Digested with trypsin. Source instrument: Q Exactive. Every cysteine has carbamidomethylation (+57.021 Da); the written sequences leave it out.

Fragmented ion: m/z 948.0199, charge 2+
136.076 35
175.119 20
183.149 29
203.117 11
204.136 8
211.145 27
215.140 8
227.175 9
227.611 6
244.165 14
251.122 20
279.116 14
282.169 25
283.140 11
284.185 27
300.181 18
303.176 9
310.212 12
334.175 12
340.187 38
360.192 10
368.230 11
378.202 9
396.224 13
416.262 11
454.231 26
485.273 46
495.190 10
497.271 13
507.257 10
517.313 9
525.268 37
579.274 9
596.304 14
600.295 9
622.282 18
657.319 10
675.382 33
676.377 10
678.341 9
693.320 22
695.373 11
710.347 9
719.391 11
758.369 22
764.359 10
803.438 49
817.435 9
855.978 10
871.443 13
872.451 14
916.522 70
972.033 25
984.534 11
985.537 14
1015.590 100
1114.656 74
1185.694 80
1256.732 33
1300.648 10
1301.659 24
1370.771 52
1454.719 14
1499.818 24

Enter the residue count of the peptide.
Residue count: 19.

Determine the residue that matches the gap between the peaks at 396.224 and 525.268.
The observed gap, 129.044, agrees with the residue mass of glutamate (E), 129.043.

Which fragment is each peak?
y(1)	175.12
internal PL-CO	183.15
internal PL	211.15
internal TL	215.14
b(4)	283.14
y(2)	303.18
internal PLE	340.19
a(5)	368.23
b(5)	396.22
y(3)	416.26
internal PLEN	454.23
a(6)	497.27
b(6)-H2O	507.26
y(4)	517.31
b(6)	525.27
internal PLENAA	596.30
b(7)-NH3	622.28
y(6)	675.38
b(8)-NH3	693.32
b(8)	710.35
b(9)-NH3	764.36
y(7)	803.44
y(8)	916.52
y(9)	1015.59
y(10)	1114.66
y(11)	1185.69
y(12)	1256.73
y(13)	1370.77
y(14)	1499.82

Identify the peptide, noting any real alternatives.
GGAPLENAAVVIQGTTLQR, 0.99

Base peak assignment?
What appears at m/z 1015.590 is y(9), namely the last 9 residues (VIQGTTLQR), charge 1+.

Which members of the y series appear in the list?
y1, y2, y3, y4, y6, y7, y8, y9, y10, y11, y12, y13 and y14.

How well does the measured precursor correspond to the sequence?
Calc. m/z 948.0209, error -1.0 ppm.